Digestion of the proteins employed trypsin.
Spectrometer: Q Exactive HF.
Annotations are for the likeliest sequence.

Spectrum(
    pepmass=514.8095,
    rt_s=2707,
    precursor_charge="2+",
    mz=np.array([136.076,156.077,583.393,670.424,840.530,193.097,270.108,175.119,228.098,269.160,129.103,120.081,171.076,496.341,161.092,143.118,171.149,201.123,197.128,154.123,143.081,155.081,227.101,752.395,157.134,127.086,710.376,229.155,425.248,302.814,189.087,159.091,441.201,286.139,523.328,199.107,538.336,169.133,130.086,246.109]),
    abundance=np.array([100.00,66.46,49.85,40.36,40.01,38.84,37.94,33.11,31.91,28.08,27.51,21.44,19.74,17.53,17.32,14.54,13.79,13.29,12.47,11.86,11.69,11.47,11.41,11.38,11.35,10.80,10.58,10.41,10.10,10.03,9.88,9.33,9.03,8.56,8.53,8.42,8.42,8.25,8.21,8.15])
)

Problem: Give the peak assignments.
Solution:
y5 583.393
y6 670.424
y8 840.530
y1 175.119
b3-H2O 228.098
b2-H2O 171.076
a2 161.092
b2 189.087
b3 246.109

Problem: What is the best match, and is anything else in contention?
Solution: STGLSPVVLR, 0.99

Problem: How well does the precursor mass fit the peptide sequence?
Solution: Theoretical m/z 514.8086; mass error +1.8 ppm.

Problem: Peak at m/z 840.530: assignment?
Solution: m/z 840.530 is identified as y8, representing the last 8 residues (GLSPVVLR), charge 1+.

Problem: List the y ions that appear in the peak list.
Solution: y1, y5, y6 and y8.